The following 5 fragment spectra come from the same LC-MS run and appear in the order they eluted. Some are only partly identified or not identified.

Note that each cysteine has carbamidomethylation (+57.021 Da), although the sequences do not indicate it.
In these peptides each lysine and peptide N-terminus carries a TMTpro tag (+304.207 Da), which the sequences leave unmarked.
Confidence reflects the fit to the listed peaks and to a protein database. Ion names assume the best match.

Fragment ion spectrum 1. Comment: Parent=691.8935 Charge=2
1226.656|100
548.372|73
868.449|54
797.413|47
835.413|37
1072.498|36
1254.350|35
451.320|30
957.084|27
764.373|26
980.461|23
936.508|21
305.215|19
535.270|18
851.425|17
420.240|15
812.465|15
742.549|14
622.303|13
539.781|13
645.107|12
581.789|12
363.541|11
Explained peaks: 451.320 y1 +K, 548.372 y2 +P, 420.240 b1 +D, 535.270 b2 +D, 622.303 b3 +S, 764.373 b5 +AA, 835.413 b6 +A, 305.215 whole tag
Leading candidate: DDSAAAPK
Confidence in the match: 90%
Molecular formula: C47[13C]14H101N11[15N]4O20
Calculated monoisotopic mass: 1381.7698 Da
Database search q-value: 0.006

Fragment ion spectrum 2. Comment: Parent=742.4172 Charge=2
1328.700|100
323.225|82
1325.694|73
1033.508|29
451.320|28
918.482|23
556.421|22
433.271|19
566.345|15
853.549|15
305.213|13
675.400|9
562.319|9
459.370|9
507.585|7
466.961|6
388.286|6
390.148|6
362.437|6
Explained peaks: 451.320 y1 +K, 566.345 y2 +D, 433.271 b1 +Q, 562.319 b2 +E, 675.400 b3 +L, 918.482 b5 +QD, 1033.508 b6 +D, 305.213 whole tag
Leading candidate: QELQDDK
Confidence in the match: 85%
Molecular formula: C51[13C]14H108N12[15N]4O22
Calculated monoisotopic mass: 1482.8175 Da
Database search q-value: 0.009

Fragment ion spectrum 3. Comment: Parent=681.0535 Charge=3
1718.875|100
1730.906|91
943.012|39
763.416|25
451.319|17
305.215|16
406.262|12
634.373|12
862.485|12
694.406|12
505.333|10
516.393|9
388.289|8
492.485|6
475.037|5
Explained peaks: 451.319 y1 +K, 694.406 y3 +NE, 406.262 b1 +T, 505.333 b2 +V, 634.373 b3 +E, 763.416 b4 +E, 862.485 b5 +V, 305.215 whole tag
Leading candidate: TVEEVTVERNEK
Confidence in the match: 98%
Molecular formula: C75[13C]14H151N19[15N]4O30
Calculated monoisotopic mass: 2040.1348 Da
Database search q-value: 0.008

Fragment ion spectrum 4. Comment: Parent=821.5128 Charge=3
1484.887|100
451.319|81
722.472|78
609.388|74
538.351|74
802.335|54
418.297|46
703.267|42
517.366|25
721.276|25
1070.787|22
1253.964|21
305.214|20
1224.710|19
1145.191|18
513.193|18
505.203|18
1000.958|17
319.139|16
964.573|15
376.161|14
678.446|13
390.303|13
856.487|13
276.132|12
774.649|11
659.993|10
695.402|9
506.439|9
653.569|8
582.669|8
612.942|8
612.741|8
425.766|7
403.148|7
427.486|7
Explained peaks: none made
Leading candidate: unidentified

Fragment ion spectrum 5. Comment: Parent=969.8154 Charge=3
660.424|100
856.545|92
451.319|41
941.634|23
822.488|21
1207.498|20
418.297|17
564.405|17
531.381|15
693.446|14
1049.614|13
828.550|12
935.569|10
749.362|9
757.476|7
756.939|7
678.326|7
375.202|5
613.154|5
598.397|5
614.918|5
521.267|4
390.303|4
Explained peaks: 451.319 y1 +K, 564.405 y2 +L, 693.446 y3 +E, 822.488 y4 +E, 935.569 y5 +L, 1049.614 y6 +N, 678.326 b3 +DEE, 749.362 b4 +A, 1207.498 b8, 375.202 int. LFN
Leading candidate: DEEADNDNYEVLFNLEELK
Confidence in the match: 99%
Molecular formula: C115[13C]14H197N25[15N]4O46
Calculated monoisotopic mass: 2906.4319 Da
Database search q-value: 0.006

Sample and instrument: Sample: Homo sapiens. Experimental condition: run type: fraction series; extract: whole proteome (no phospho-enrichment); tmt channels: vehicle (DMSO) or ALK inhibitor (AL1), monoculture or coculture with fibroblasts, 4 replicates each; fraction: 07. The protease here was trypsin. Acquired on Q Exactive.